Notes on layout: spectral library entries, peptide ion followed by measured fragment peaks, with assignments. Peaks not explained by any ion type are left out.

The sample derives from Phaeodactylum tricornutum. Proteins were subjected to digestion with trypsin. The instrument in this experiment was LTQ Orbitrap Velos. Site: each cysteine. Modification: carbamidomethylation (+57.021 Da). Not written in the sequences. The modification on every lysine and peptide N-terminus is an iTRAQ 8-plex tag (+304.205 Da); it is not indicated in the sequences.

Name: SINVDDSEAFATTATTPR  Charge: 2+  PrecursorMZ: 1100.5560
175.119	274	y1+
255.146	429	y2-NH3+
272.171	368	y2+
356.191	93	y3-NH3+
364.248	96	a1+
373.216	94	y3+
392.240	999	b1+
477.328	214	a2+
487.315	133	b2-H2O+
505.322	228	b2+
545.305	114	y5+
591.381	94	a3+
619.367	511	b3+
718.435	186	b4+
818.434	98	y8+
833.465	133	b5+
948.496	119	b6+
965.509	110	y9+
1036.539	199	y10+
1164.558	146	b8+
1235.609	184	b9+
1252.609	592	y12+
1367.650	335	y13+
1482.684	234	y14+
1581.738	100	y15+
1695.798	143	y16+
Confidence: 99%

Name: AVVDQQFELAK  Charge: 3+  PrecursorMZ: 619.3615
101.071	175	immonium Q
102.055	82	immonium E
215.103	102	int VD
244.093	247	int DQ
257.125	71	int QQ
277.118	207	int FE
305.208	158	tag ion
343.160	100	int VDQ
372.150	86	int DQQ
376.245	374	b1+
451.315	940	y1+
475.315	796	b2+
522.352	999	y2+
574.383	692	b3+
635.435	567	y3+
689.409	512	b4+
764.479	351	y4+
817.469	430	b5+
911.547	237	y5+
945.526	535	b6+
1092.597	69	b7+
1221.633	160	b8+
Confidence: 99%

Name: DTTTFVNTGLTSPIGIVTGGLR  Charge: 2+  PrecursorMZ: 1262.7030
175.119	295	y1+
216.099	66	int NT
268.164	109	int PIG
402.245	68	y4+
420.237	999	b1+
480.317	68	int PIGIV
493.288	77	a2+
503.291	154	y5+
521.283	217	b2+
594.340	76	a3+
602.361	118	y6+
604.320	133	b3-H2O+
622.330	203	b3+
705.368	273	b4-H2O+
723.379	297	b4+
772.472	148	y8+
842.449	245	a5+
852.439	192	b5-H2O+
870.445	336	b5+
969.518	159	b6+
982.601	321	y10+
1069.634	170	y11+
1083.557	122	b7+
1170.675	209	y12+
1340.785	169	y14+
1441.828	114	y15+
1538.847	83	y16-NH3+
1555.875	321	y16+
1654.950	188	y17+
1903.083	74	y19+
Confidence: 99%

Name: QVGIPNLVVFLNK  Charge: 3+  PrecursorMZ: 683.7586
184.108	37	int PN-CO
212.103	357	int PN
305.209	114	tag ion
325.187	245	int IPN
424.256	71	int PNLV
433.268	126	b1+
451.314	262	y1+
532.337	91	b2+
565.358	508	y2+
589.358	246	b3+
674.450	83	a4+
678.442	308	y3+
702.441	999	b4+
825.509	402	y4+
913.537	597	b6+
924.578	314	y5+
1023.646	56	y6+
1026.622	364	b7+
1125.693	125	b8+
1224.757	42	b9+
Confidence: 99%